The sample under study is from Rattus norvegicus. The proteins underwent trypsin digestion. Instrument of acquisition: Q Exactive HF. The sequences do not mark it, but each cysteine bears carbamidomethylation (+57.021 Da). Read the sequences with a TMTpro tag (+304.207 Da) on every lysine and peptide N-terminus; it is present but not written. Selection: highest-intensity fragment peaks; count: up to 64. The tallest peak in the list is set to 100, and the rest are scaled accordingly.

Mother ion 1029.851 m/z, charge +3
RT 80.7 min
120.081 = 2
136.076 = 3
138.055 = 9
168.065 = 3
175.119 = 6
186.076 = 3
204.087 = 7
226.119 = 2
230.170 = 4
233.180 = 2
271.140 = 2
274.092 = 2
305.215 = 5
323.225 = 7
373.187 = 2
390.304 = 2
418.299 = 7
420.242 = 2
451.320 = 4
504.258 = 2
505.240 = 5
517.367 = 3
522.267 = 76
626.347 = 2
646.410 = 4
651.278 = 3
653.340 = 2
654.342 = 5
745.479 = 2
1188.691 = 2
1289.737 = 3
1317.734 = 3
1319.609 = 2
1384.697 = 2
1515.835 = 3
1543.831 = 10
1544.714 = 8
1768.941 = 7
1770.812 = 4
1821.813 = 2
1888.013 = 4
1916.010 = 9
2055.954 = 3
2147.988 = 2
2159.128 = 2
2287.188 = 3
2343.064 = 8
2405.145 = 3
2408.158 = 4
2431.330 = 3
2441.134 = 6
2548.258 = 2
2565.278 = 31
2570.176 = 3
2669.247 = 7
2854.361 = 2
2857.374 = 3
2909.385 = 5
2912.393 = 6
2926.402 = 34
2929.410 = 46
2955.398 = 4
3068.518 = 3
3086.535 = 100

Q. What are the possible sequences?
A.
* LVEVGTEREPEPQFPFQYDPSYR, confident, 99%

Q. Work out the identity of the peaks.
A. 175.119 = y(1) +R, 522.267 = y(4) +PSY, 1319.609 = y(10), 1544.714 = y(12) +PQ, 1770.812 = y(14) +PE, 2055.954 = y(16) +RE, 2343.064 = y(19) +GTE, 418.299 = b(1) +L, 517.367 = b(2) +V, 646.410 = b(3) +E, 745.479 = b(4) +V, 1188.691 = b(8), 1317.734 = b(9) +E, 1543.831 = b(11) +PE, 1768.941 = b(13) +PQ, 1916.010 = b(14) +F, 504.258 = y(4)-H2O, 505.240 = y(4)-NH3, 2548.258 = b(19)-H2O, 390.304 = a(1), 1289.737 = a(9), 1515.835 = a(11), 1888.013 = a(14), 373.187 = int. PQF, 651.278 = int. PFQYD, 120.081 = F immonium, 136.076 = Y immonium, 305.215 = cleaved tag

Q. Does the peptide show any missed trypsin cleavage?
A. Missed cleavage count: 1; located after R8.

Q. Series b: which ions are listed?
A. b1, b2, b3, b4, b8, b9, b11, b13 and b14.